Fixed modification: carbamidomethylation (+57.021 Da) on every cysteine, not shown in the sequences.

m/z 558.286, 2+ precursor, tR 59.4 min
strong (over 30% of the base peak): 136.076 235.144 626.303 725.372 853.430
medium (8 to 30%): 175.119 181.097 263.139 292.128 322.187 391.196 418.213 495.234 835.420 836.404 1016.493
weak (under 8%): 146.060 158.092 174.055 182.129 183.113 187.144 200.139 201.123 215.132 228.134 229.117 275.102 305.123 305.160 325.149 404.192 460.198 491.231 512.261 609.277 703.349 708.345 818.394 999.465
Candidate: VYQVNW[Trp->Kynurenin]FR
Estimated probability: 90%
Alternatives: none found
Mods: oxidation to kynurenine on W6 | Elemental formula: C53H74N14O13 | Monoisotopic mass: 1114.5560 Da | Explained intensity: 86%
Fragment annotation:
mz,ion
175.119,y1+
322.187,y2+
512.261,y3+
626.303,y4+
725.372,y5+
853.430,y6+
1016.493,y7+
263.139,b2+
391.196,b3+
158.092,y1-NH3+
305.160,y2-NH3+
495.234,y3-NH3+
609.277,y4-NH3+
708.345,y5-NH3+
836.404,y6-NH3+
999.465,y7-NH3+
235.144,a2+
200.139,internal-QV-CO
228.134,internal-QV
292.128,internal-YQ
305.123,internal-NW[Trp->Kynurenin]
404.192,internal-VNW[Trp->Kynurenin]
136.076,imm. Y

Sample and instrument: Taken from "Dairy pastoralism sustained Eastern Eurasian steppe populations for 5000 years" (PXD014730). Experimental condition: organism: Homo sapiens (ancient); material: dental calculus; extract: demineralized, SP3 protein extraction. Enzyme: trypsin. Mass spectrometer used: Q Exactive.